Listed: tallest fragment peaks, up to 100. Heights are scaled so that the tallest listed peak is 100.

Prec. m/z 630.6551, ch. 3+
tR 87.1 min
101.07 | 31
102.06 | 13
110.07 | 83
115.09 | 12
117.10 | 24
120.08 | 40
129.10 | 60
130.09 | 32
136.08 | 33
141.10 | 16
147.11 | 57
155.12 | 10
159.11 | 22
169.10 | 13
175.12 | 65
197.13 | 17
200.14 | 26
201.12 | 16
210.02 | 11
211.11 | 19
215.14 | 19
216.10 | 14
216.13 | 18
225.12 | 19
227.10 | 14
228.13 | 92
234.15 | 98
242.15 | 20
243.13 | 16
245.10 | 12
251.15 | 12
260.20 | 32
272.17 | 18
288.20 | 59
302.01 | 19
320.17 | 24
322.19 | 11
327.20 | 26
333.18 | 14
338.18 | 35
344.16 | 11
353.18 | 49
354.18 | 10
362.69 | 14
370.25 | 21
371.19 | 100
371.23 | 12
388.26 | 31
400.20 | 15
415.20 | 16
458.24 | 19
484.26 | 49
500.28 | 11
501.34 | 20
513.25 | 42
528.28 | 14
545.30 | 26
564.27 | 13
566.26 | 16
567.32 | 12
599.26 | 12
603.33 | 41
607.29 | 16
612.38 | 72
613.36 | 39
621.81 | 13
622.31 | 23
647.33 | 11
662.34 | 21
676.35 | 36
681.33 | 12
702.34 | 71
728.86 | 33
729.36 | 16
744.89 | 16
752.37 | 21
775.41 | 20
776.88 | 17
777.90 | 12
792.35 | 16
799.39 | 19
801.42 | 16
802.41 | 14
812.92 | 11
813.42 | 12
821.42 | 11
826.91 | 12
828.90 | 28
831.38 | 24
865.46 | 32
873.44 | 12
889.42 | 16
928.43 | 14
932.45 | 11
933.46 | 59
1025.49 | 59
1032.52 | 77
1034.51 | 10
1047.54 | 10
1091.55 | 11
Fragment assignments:
  102.06 immonium E
  110.07 immonium H
  129.10 y1-H2O
  130.09 y1-NH3
  147.11 y1
  201.12 b2
  216.13 y2-H2O
  234.15 y2
  320.17 b3-H2O
  338.18 b3
  344.16 PM(ox)V internal
  400.20 y7²⁺
  415.20 PM(ox)VA internal
  513.25 y9²⁺
  528.28 PM(ox)VAI internal
  662.34 y6
  681.33 b6
  744.89 y14-CH4SO²⁺
  752.37 b7
  776.88 y14²⁺
  799.39 y7
  828.90 b15²⁺
  865.46 b8
  928.43 y8
  1025.49 y9
  1091.55 b10
Shortlist:
- LSHPM(ox)VAIPEHEALDSK - 0.99
Mass error: +4.3 ppm
Share of listed intensity explained: 30%
Cleavages seen: 10 of 16
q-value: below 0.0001
Source protein: Muscular LMNA-interacting protein (MLIP, Q5VWP3)
Position in protein: 975-991
Precursor neutral mass: 1888.943 Da
Order not shown by the fragments: L1-S2, P4-V6, E12-D15
Another precursor seems to contribute: VQVMVPEAETR/2 at m/z 629.83, with y1 175.12, b2 228.13, b3 327.20, b4 458.24, y6 702.34, y8 932.45

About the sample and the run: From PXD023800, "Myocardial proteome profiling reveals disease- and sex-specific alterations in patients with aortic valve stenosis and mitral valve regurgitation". Taxon: Homo sapiens. Experimental condition: run type: pooled QC; method: Q Exactive HF-X, label-free data-dependent acquisition, unfractionated. The proteins were cleaved with trypsin. Frag. method: HCD.